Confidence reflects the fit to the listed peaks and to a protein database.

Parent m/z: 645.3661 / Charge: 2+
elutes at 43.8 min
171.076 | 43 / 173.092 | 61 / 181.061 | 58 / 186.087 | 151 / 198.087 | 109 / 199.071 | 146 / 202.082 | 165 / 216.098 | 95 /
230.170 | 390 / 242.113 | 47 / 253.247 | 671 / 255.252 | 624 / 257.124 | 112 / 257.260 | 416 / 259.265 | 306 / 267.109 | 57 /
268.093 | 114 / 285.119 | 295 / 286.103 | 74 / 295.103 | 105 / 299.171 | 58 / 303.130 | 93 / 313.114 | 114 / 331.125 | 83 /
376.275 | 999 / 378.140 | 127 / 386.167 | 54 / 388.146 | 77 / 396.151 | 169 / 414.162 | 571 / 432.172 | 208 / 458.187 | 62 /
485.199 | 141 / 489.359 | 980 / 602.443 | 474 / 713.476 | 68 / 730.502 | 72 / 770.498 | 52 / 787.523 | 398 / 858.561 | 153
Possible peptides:
- (+42.01)-SSNTAGQIIK(+229.16) 99%
Mods: acetylation on the N-terminus and a TMT 6/10/11-plex tag on K10 | Chemical formula: C52[13C]4H97N14[15N]O19 | Theoretical neutral mass: 1288.7190 Da | Precursor error: -1.0 ppm | Matched intensity: 63% | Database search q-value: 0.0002 | Taxon: Pisum sativum | Precursor neutral mass: 1288.718 Da
Ions assigned: 173.092 int(TA); 186.087 int(GQ); 198.087 int(NT-H2O); 199.071 b2-H2O; 202.082 int(SN); 216.098 int(NT); 230.170 cleaved tag; 257.124 int(AGQ); 299.171 int(GQI); 303.130 a3; 313.114 b3-H2O; 331.125 b3; 376.275 y1; 414.162 b4-H2O; 432.172 b4; 485.199 b5-H2O; 489.359 y2; 602.443 y3; 713.476 y4-NH3; 730.502 y4; 770.498 y5-NH3; 787.523 y5; 858.561 y6

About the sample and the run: Sample species: Lathyrus oleraceus subsp. oleraceus. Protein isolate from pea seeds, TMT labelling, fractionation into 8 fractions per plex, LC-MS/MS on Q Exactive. Sample details: material: seed protein isolate. Enzyme used for proteolysis: trypsin. Measured on Q Exactive.